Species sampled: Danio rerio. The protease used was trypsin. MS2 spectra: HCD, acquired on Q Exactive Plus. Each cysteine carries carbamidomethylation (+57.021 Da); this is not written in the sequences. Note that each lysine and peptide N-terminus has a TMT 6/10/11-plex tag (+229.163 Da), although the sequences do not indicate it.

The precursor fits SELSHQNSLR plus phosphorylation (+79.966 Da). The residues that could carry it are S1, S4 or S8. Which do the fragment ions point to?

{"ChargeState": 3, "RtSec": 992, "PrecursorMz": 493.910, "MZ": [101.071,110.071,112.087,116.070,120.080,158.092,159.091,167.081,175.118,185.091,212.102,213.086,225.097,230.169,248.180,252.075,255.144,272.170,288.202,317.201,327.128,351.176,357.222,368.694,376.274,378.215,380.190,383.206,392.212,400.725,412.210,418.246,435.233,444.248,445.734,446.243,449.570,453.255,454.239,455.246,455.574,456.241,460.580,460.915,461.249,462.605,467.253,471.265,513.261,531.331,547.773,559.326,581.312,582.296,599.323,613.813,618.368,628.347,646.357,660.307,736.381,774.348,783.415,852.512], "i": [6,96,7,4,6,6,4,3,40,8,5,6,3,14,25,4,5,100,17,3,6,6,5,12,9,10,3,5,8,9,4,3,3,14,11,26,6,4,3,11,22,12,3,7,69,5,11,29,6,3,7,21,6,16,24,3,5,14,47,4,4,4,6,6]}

The answer is S8, corresponding to SELSHQNS(ph)LR. The observation of b(5)^2+ at 392.212, b(6)^2+ at 456.241 and b(4) at 646.357 is consistent with S8 and inconsistent with S4. Ion evidence (b(2) at 446.243, b(3) at 559.326 and b(4) at 646.357) fits S8, not S1.

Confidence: 0.99
Ions assigned:
ion	m/z
immonium H	110.071
prec-H3PO4^3+	461.249
b(4)	646.357
y(1)	175.118
y(4)-H3PO4	471.265
b(2)	446.243
y(5)-H3PO4	599.323
b(3)	559.326
y(2)	288.202
b(4)-H2O	628.347
whole tag	230.169
b(6)^2+	456.241
y(6)-H3PO4^2+	368.694
b(5)^2+	392.212
b(8)-H3PO4^2+	547.773
immonium R-NH3	112.087
y(1)-NH3	158.092
immonium Q	101.071
b(5)	783.415
b(7)^2+	513.261
y(3)-H3PO4	357.222
b(5)-H2O^2+	383.206
y(6)-H3PO4	736.381
y(7)-H3PO4^2+	412.210
int(SH)	225.097
a(3)	531.331
a(2)	418.246
b(1)	317.201